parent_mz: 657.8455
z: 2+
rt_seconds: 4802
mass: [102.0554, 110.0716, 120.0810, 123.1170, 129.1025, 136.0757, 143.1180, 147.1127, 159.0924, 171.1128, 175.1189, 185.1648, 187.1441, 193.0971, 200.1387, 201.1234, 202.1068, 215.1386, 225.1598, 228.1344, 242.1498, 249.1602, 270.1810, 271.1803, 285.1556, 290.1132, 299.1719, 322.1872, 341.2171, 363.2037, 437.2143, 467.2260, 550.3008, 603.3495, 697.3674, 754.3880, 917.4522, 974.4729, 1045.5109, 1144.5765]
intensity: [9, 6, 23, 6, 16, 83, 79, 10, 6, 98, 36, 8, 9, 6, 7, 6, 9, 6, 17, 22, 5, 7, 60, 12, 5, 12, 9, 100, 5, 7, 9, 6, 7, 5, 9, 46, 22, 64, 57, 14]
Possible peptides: {"GIVAGYGFIDFR": "near certain, 99%"}
Chemical formula: C63H91N15O16; Mass error: -0.3 ppm; Intensity explained: 80%; Backbone bonds with an ion: 10 of 11; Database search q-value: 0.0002; Observed mass: 1313.676 Da; Residues the ladder does not order: G1-I2
Fragment annotation:
120.0810: immonium F
136.0757: immonium Y
143.1180: a2
171.1128: b2
175.1189: y1
228.1344: internal VAG
270.1810: b3
322.1872: y2
341.2171: b4
437.2143: y3
550.3008: y4
697.3674: y5
754.3880: y6
917.4522: y7
974.4729: y8
1045.5109: y9
1144.5765: y10

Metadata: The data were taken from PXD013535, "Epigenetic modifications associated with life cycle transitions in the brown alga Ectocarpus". Species sampled: Ectocarpus siliculosus. Conditions of this sample: strain: Ec32; material: histones from isolated nuclei; extract: acid-extracted histones, SDS-PAGE gel band, protease digest. Proteolysis: trypsin. The instrument was Q Exactive HF-X, and the fragmentation method was HCD.